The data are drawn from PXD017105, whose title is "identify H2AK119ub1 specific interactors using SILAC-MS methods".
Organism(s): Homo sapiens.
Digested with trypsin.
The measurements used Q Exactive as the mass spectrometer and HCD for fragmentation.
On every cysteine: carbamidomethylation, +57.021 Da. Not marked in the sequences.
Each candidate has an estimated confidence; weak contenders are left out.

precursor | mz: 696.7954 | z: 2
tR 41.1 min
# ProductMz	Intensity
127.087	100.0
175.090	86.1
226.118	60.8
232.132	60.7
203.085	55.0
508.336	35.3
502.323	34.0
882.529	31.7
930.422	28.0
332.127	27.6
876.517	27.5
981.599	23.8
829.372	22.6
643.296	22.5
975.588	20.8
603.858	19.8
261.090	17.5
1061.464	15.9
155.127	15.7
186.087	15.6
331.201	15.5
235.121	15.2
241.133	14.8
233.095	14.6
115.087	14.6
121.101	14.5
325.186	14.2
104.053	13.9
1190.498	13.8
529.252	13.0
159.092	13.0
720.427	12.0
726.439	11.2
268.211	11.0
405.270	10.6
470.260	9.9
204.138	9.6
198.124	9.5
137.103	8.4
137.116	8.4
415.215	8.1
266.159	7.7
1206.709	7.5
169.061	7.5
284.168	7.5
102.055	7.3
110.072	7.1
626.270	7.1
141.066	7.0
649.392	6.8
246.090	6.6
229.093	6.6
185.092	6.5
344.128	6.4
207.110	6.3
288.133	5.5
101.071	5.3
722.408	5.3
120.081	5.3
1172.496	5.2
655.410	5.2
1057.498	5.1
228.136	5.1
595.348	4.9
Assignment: AMEMTWNNMEK(+8)
Confidence: very high
Modifications: a heavy SILAC label on K11
Elemental formula: C51[13C]6H89N13[15N]2O19S3
Calculated monoisotopic mass: 1391.5763 Da
Mass error: -0.1 ppm
From protein: Nucleolar transcription factor 1 (UBTF, P17480)
Location: 514-524
Species: Homo sapiens
Precursor neutral mass: 1391.576 Da
Fragment ions: 155.13 y1, 284.17 y2, 529.25 y4, 643.30 y5, 829.37 y6, 930.42 y7, 1061.46 y8, 1190.50 y9, 203.09 b2, 332.13 b3, 137.12 y1-H2O, 266.16 y2-H2O, 626.27 y5-NH3, 1172.50 y9-H2O, 175.09 a2, 102.06 immonium E, 104.05 immonium M, 159.09 immonium W